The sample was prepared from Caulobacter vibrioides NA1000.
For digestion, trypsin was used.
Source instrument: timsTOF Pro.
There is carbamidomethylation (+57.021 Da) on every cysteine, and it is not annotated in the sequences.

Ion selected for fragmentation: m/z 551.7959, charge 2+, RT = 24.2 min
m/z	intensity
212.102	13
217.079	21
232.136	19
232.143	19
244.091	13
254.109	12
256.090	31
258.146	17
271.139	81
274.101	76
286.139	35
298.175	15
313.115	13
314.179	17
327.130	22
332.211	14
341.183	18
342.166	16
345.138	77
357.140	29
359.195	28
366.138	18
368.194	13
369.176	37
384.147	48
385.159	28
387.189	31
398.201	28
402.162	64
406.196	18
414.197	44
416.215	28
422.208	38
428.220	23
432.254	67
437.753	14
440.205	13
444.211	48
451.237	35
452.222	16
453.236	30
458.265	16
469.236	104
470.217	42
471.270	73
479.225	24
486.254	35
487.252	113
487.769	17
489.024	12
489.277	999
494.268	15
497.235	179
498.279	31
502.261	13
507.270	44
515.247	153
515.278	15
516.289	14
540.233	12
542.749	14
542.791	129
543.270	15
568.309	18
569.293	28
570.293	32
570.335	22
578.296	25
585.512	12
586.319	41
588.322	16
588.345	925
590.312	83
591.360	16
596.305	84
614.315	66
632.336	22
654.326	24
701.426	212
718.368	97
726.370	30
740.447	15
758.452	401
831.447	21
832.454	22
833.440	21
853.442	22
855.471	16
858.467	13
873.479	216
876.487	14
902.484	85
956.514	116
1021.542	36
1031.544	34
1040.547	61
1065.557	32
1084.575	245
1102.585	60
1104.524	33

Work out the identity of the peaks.
m/z 232.14: y2
m/z 432.25: y4
m/z 489.28: y5
m/z 588.35: y6
m/z 701.43: y7
m/z 758.45: y8
m/z 873.48: y9
m/z 487.77: y10²⁺
m/z 1031.54: y11
m/z 345.14: b4
m/z 402.16: b5
m/z 515.25: b6
m/z 614.32: b7
m/z 314.18: y3-NH3
m/z 471.27: y5-H2O
m/z 570.34: y6-H2O
m/z 740.45: y8-H2O
m/z 855.47: y9-H2O
m/z 956.51: y10-H2O
m/z 507.27: y11-H2O²⁺
m/z 212.10: b3-H2O
m/z 327.13: b4-H2O
m/z 384.15: b5-H2O
m/z 497.24: b6-H2O
m/z 596.31: b7-H2O
m/z 853.44: b10-H2O
m/z 487.25: a6
m/z 586.32: a7
m/z 542.79: precursor-H2O²⁺
m/z 1102.59: precursor
m/z 258.15: internal VGT
m/z 274.10: internal GTD
m/z 286.14: internal DGL
m/z 387.19: internal TDGL

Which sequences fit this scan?
AGTDGLVGTVGR, probability 99%
Likely also present: AQALQAIACR, 2+, precursor 551.29. Ions: b3 271.14, y5 590.31, y6 718.37, y7 831.45, y8 902.48